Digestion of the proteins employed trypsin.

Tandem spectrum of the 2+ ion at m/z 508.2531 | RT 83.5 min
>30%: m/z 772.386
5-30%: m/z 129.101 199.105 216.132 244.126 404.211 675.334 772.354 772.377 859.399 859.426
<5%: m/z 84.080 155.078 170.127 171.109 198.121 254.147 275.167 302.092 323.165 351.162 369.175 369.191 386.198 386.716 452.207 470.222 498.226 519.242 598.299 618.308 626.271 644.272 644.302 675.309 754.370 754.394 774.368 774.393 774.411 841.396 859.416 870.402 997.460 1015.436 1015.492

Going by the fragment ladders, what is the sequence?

The neutral mass is 1014.492 Da for the 2+ precursor at m/z 508.2531.

Reading from the C-terminal end, the y series starts at water plus a proton (19.018):
y(n) 275.167: +256.149 = a gap that may be K + Q (this step gives no order)
y(n) 404.211: +129.044 = E
y(n) 519.242: +115.031 = D
y(n) 618.308: +99.066 = V
y(n) 675.334: +57.026 = G
y(n) 772.386: +97.052 = P
y(n) 859.416: +87.030 = S
What remains between the final y ion and the whole peptide (MH+)? 156.08 = V with the terminal +57.02

Result: [+57.0215]-VSPGVDE[256.149 Da], incomplete where a mass is shown.

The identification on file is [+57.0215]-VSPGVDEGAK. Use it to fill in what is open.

256.149 = GAK (calculated 256.154)
Peptide mass: 1014.498 Da (calculated).

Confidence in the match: 85%
Identified fragments:
- 84.080: imm. K-NH3
- 129.101: a1+
- 216.132: a2+
- 244.126: b2+
- 254.147: int. PGV
- 275.167: y3+
- 369.175: int. PGVD
- 386.198: y4-H2O+
- 404.211: y4+
- 519.242: y5+
- 618.308: y6+
- 675.334: y7+
- 754.370: y8-H2O+
- 772.386: y8+
- 841.396: y9-H2O+
- 859.416: y9+